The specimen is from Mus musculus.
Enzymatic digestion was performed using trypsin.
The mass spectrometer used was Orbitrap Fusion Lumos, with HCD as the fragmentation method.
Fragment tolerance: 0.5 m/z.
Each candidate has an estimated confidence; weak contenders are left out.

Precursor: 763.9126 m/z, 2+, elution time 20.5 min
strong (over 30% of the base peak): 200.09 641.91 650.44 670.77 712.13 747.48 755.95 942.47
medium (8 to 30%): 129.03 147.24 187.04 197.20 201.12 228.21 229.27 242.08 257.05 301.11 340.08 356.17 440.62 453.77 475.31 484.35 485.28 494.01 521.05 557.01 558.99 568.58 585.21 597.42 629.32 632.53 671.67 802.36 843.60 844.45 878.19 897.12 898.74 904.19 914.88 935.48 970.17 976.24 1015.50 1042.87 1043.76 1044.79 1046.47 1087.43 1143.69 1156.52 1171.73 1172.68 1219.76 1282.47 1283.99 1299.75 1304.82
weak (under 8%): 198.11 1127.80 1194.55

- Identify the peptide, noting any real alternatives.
  NIQQTVSTKGPPEK (prob. 99%)

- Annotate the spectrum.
  147.24: y1, 843.60: y8, 942.47: y9, 1043.76: y10, 1171.73: y11, 1299.75: y12, 650.44: y12++, 228.21: b2, 356.17: b3, 484.35: b4, 585.21: b5, 129.03: y1-H2O, 200.09: a2, 1044.79: y10 13C, 1172.68: y11 13C

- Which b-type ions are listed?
  b2, b3, b4 and b5.